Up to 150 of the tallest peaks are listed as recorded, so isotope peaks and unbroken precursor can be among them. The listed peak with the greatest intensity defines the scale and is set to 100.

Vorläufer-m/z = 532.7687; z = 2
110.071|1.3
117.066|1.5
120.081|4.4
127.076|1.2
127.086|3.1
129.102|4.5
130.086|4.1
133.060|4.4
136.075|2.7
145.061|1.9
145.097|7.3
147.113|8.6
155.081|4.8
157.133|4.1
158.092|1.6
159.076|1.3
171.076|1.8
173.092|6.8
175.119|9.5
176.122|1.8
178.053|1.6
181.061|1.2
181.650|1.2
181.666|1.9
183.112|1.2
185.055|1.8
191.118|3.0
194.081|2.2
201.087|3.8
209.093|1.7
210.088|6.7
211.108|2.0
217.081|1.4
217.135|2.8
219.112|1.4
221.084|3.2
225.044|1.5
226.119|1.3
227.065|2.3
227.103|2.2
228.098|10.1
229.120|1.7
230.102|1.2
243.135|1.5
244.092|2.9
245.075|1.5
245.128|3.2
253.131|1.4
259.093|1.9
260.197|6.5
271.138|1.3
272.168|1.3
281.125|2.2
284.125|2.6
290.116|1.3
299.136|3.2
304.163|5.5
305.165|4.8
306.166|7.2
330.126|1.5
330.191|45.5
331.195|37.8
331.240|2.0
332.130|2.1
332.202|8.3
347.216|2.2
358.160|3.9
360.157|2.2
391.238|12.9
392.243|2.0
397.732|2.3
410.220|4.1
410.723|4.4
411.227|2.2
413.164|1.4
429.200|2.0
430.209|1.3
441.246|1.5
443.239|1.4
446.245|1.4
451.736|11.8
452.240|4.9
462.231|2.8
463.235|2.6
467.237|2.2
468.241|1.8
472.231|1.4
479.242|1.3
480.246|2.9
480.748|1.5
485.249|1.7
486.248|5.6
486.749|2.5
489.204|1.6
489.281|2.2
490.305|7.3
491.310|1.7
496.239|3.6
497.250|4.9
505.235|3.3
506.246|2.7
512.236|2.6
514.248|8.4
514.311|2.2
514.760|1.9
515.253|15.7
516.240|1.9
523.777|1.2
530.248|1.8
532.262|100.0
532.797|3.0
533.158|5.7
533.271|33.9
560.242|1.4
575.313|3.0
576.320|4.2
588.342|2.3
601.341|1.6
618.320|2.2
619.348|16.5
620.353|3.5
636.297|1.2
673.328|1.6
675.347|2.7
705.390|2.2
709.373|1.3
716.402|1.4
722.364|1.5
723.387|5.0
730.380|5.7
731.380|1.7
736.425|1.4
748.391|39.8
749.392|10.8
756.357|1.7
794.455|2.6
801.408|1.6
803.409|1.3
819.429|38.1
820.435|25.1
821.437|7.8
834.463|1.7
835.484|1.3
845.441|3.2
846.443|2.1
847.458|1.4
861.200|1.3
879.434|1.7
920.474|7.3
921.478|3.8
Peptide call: GSTAEEVMLK (99%)
Modified residues: none
Theoretical neutral mass: 1063.5220 Da
Matched intensity: 33%
Measured neutral mass: 1063.523 Da
Stretches of unproven order: G1-S2
Fragment assignments:
mz,ion
117.066,a2+
129.102,y1-H2O+
130.086,y1-NH3+
145.061,b2+
147.113,y1+
228.098,b3-H2O+
260.197,y2+
299.136,b4-H2O+
358.160,internal EEV
360.157,internal EVM
391.238,y3+
392.243,y3+ 13C
410.220,y7++
429.200,internal AEEV
451.736,y8-H2O++
452.240,y8-H2O++ 13C
489.204,internal EEVM
490.305,y4+
491.310,y4+ 13C
601.341,y5-H2O+
619.348,y5+
620.353,y5+ 13C
730.380,y6-H2O+
731.380,y6-H2O+ 13C
748.391,y6+
749.392,y6+ 13C
819.429,y7+
820.435,y7+ 13C
821.437,y7+ 13C2
920.474,y8+
921.478,y8+ 13C
Another precursor seems to contribute: FAEQVNISR, 2+, precursor 532.28. Ions: y1+ 175.119, b2+ 219.112, y4+ 489.281, y5+ 588.342, y6+ 716.402, y7+ 845.441

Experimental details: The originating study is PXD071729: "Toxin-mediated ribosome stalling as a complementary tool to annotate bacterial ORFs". Organism(s): Mycobacterium tuberculosis H37Rv. Proteolytic enzyme: trypsin. MS used: Orbitrap Eclipse.